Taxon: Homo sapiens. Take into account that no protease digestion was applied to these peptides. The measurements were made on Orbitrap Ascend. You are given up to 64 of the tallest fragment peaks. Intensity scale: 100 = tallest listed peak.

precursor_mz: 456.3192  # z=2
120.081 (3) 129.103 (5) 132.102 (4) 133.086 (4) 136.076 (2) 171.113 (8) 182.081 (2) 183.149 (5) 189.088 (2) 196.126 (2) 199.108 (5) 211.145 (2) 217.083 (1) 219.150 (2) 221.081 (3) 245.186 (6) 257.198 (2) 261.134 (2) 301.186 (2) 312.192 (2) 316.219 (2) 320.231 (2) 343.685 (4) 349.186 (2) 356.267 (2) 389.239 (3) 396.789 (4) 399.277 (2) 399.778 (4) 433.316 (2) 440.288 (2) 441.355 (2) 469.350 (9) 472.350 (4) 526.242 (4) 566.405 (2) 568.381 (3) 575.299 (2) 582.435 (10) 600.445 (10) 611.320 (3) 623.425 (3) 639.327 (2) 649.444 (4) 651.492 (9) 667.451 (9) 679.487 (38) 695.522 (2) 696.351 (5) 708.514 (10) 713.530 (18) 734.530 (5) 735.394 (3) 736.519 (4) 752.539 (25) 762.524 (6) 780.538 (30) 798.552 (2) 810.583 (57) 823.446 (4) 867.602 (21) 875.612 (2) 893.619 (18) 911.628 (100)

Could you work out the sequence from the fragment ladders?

Given a precursor m/z of 456.3192 and a charge of 2+, the neutral mass equals 910.624 Da.

y ions read from the C-terminal end; the starting point is water plus a proton (19.018):
y1 132.102: +113.084 = L/I
y2 245.186: +113.084 = L/I
y4 472.350: +227.164 = a gap that may be K + V (this step gives no order)
y5 600.445: +128.095 = K
y6 713.530: +113.085 = L/I
y7 810.583: +97.053 = P
How far from the last y ion to MH+? 101.05 = T

b fragments, read from the N-terminus, starting with one proton (1.007):
b2 199.108: +198.101 = a gap that may be P + T (this step gives no order)
b3 312.192: +113.084 = L/I
b4 440.288: +128.096 = K
b5 568.381: +128.093 = K
b6 667.451: +99.070 = V
b7 780.538: +113.087 = L/I
The last b ion falls 113.08 short of MH+ minus water, which corresponds to L/I

TPLKKVIL is the matched peptide, and its calculated mass is 910.622 Da. The mass differences alone cannot distinguish L from I.

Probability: 99%
Assigned peaks: 132.102 y1+, 245.186 y2+, 472.350 y4+, 600.445 y5+, 713.530 y6+, 810.583 y7+, 199.108 b2+, 312.192 b3+, 440.288 b4+, 568.381 b5+, 667.451 b6+, 780.538 b7+, 649.444 b6-H2O+, 762.524 b7-H2O+, 171.113 a2+, 752.539 a7+, 911.628 p+, 356.267 internal-KKV, 469.350 internal-LKKV, 566.405 internal-PLKKV, 679.487 internal-PLKKVI